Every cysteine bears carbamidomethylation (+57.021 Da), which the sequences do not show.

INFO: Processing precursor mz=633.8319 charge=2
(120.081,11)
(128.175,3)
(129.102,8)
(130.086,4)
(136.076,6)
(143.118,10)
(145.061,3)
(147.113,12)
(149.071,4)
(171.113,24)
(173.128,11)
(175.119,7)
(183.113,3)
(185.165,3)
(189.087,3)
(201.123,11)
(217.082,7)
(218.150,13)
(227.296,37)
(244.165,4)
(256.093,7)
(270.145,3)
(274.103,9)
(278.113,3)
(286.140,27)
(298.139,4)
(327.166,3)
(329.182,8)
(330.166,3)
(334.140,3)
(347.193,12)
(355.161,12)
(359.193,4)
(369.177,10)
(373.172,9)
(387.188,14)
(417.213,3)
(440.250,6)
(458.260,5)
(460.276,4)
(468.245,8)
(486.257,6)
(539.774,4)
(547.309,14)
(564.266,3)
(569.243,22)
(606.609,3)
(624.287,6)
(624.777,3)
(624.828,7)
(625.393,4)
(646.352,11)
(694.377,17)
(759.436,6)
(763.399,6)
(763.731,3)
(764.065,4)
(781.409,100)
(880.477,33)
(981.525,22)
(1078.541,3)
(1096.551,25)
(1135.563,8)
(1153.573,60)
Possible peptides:
1. IGDTVSFSIEAK	very high
Modified residues: none | Calculated monoisotopic mass: 1265.6503 Da | Matched intensity: 74% | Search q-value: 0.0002 | From protein: Integrin beta-3 (ITGB3, P05106) | Protein positions: 417-428 | Species: Homo sapiens | Order not fixed by the main ion series: none
Assigned peaks: y7 (781.409); y11 (1153.573); y8 (880.477); b3 (286.140); y10 (1096.551); b2 (171.113); y9 (981.525); y6 (694.377); b4 (387.188); y5 (547.309); y2 (218.150); y1 (147.113); y3 (347.193); immonium F (120.081); y2-17 (201.123); a2 (143.118); b4-18 (369.177); GDT internal (274.103); GDTV internal (373.172); y11-18 (1135.563); y3-18 (329.182); y1-18 (129.102); b5-18 (468.245); precursor-18^2+ (624.828); DT internal (217.082); GDT-18 internal (256.093); b5 (486.257); y7-18 (763.399); a5 (458.260); y10-18^2+ (539.774); y1-17 (130.086); a4 (359.193); y4 (460.276); DT-28 internal (189.087); y10-18 (1078.541); y3-17 (330.166)

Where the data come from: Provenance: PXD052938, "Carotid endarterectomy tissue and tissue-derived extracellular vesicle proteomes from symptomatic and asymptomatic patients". Origin (species): Homo sapiens. Enzymatic digestion was performed using trypsin. Instrument and fragmentation method: Orbitrap Exploris 480, HCD.